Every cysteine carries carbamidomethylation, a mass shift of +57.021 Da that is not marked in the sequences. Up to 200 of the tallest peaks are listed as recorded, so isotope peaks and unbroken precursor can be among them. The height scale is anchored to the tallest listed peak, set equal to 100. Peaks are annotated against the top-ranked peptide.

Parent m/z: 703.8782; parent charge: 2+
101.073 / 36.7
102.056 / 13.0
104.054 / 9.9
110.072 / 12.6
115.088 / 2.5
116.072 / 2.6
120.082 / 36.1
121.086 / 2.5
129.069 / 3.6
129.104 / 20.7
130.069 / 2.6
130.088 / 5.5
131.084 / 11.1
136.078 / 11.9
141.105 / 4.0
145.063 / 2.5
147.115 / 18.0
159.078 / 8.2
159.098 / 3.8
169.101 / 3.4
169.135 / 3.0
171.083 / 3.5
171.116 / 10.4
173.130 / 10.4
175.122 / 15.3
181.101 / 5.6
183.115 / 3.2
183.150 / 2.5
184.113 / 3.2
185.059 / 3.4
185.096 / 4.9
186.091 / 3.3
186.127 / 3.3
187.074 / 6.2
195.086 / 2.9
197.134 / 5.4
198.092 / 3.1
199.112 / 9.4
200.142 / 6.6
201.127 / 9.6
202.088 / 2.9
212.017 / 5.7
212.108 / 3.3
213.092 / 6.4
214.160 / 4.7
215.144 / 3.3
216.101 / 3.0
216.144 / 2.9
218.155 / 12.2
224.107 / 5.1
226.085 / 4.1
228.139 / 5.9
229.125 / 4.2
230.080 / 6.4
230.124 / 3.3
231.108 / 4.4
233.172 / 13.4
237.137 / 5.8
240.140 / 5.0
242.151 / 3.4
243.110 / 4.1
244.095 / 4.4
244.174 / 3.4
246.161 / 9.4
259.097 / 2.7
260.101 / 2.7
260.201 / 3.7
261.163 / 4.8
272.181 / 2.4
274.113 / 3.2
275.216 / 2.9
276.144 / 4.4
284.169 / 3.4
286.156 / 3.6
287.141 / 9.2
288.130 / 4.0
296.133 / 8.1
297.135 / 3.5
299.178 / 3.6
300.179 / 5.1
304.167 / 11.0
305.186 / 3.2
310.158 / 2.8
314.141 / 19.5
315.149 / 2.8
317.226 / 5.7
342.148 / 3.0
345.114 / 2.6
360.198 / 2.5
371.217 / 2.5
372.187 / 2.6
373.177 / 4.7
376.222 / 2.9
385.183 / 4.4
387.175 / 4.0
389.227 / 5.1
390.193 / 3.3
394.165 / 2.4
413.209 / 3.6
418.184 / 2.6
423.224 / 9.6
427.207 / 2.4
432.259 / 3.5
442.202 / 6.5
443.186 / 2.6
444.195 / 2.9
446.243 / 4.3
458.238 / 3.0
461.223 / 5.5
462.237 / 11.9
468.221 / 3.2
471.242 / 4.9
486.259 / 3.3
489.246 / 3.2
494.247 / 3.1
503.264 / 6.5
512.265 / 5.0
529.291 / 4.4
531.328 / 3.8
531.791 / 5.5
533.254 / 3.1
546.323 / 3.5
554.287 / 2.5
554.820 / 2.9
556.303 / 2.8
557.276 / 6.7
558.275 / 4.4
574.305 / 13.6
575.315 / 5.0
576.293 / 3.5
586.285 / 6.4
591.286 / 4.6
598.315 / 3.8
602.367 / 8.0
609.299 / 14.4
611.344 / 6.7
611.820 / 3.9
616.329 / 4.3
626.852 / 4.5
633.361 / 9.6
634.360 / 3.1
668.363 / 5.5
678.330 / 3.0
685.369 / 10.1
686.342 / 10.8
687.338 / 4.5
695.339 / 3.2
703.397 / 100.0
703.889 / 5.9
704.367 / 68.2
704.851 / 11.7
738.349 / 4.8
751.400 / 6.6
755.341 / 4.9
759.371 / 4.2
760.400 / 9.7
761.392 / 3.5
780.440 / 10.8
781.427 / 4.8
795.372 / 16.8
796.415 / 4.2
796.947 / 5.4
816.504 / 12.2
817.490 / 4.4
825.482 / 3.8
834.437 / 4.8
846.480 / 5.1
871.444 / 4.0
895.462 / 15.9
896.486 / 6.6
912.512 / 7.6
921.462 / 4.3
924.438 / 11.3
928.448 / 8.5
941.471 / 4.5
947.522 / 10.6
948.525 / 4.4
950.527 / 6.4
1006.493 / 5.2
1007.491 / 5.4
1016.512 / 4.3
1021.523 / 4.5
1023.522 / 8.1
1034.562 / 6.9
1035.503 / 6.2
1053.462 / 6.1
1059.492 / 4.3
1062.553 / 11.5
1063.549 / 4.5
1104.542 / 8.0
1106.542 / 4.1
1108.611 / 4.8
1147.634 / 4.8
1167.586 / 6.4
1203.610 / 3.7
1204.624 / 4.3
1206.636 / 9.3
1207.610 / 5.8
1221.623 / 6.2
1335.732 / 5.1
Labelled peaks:
| m/z | ion |
|---|---|
| 104.054 | immonium M |
| 173.130 | a2 |
| 175.122 | y1 |
| 183.115 | b2-H2O |
| 201.127 | b2 |
| 240.140 | b3-H2O |
| 246.161 | y2 |
| 373.177 | b4 |
| 432.259 | y4 |
| 442.202 | b5-H2O |
| 531.328 | y5 |
| 602.367 | y6 |
| 816.504 | y8 |
| 947.522 | y9 |
| 948.525 | y9 isotope |
| 1034.562 | y10 |
| 1206.636 | y12 |
Peptide: VTGDSMLTAVSVAR
Est. probability: 70%
Measured neutral mass: 1405.742 Da

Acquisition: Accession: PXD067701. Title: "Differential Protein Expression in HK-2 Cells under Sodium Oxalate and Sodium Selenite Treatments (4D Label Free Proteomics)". Species of origin: Homo sapiens. Conditions of this sample: strain: HK-2; material: cells; treatment: sodium oxalate. The digestion used trypsin. Instrument and fragmentation method: Q Exactive, HCD.